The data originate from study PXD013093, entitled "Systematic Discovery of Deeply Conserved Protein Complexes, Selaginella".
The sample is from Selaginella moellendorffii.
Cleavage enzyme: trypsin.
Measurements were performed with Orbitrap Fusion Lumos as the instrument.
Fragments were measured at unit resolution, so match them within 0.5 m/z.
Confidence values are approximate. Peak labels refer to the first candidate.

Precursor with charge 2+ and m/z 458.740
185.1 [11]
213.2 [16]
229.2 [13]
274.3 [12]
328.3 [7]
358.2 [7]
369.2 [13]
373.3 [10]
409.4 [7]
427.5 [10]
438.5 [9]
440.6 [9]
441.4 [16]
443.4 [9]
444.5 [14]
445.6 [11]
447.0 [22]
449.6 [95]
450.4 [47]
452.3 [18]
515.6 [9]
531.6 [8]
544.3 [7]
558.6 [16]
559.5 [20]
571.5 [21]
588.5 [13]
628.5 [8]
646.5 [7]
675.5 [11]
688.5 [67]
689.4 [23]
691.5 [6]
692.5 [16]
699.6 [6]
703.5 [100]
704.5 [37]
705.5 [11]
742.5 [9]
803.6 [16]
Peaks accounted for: b2 229.2; y2 274.3; b3 358.2; y3 373.3; y4 444.5; precursor-H2O²⁺ 449.6; b5 544.3; y5 559.5; y6 688.5; y6 isotope 689.4; b7 742.5; y7 803.6
Top hit: LDEDAVVR, 99%
Formula: C38H65N11O15
Calculated mass: 915.4662 Da
Protein: methylcrotonoyl-CoA carboxylase (SELMODRAFT_182941, D8SV24)
Protein's organism: Selaginella moellendorffii
Stretches of unproven order: none